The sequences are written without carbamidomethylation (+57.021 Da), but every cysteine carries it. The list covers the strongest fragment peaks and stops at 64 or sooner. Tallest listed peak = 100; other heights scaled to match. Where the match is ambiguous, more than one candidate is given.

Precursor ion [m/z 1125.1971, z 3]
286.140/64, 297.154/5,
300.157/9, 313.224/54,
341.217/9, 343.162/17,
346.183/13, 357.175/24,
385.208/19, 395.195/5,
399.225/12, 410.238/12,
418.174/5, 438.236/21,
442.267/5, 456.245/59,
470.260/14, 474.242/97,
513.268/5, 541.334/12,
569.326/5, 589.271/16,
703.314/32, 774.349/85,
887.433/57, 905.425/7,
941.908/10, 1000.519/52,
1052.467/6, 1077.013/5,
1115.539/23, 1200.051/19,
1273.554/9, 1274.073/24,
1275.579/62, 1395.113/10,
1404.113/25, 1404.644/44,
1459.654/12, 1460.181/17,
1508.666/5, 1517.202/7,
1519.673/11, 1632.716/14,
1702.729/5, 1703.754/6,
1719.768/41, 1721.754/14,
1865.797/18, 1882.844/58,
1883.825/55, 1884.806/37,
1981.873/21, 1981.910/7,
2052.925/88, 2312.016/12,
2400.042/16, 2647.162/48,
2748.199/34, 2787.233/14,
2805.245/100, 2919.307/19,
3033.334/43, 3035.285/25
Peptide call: AVGIDLGTTFSCVAVYSNDKCDIIANDQGNR (prob. 99%)
Modifications: only the fixed ones
Molecular formula: C141H225N41O51S2
Calculated mass: 3372.5715 Da
Precursor mass error: -0.6 ppm
Share of listed intensity explained: 74%
Cleavages seen: 22 of 30
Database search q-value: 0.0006
From protein: Hsp70-like protein (BJF96_g302, A0A2J8E5I6)
Protein positions: 7-37
Taxon: Verticillium dahliae
Neutral mass: 3372.569 Da
Residues the ladder does not order: A1-I4, C12-V13, N18-K20, G29-R31
Peaks accounted for: int. GID 286.14, a4 313.22, b4 341.22, y3 346.18, int. VGID 385.21, int. GIDL 399.23, int. SCVA 418.17, b5-H2O 438.24, b5 456.25, y4 474.24, a6 541.33, b6 569.33, y5 589.27, y6 703.31, y7 774.35, y8 887.43, y16^2+ 941.91, y9 1000.52, y10 1115.54, y21^2+ 1200.05, y22^2+ 1273.55, y11 1275.58, y26^2+ 1459.65, y27-NH3^2+ 1508.67, y27^2+ 1517.20, y14 1632.72, y15-NH3 1702.73, y15 1719.77, y16-NH3 1865.80, y16 1882.84, y17 1981.91, y18 2052.93, y20 2312.02, y23 2647.16, y24 2748.20, y25-H2O 2787.23, y25 2805.25, y27 3033.33

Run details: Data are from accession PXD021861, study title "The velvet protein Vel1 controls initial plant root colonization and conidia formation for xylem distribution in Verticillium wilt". Source species: Verticillium dahliae JR2. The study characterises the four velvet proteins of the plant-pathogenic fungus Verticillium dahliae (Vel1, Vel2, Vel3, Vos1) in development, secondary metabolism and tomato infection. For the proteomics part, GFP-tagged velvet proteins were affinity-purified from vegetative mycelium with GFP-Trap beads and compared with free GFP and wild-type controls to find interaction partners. Experimental condition: strain: JR2; material: mycelium; medium: potato dextrose medium; time: 72 h growth; extract: GFP-Trap affinity pull-down. The proteins had been digested by trypsin. Acquisition was done on Q Exactive HF. Multiply charged fragments may be listed at their singly charged m/z, since the data were charge-deconvoluted.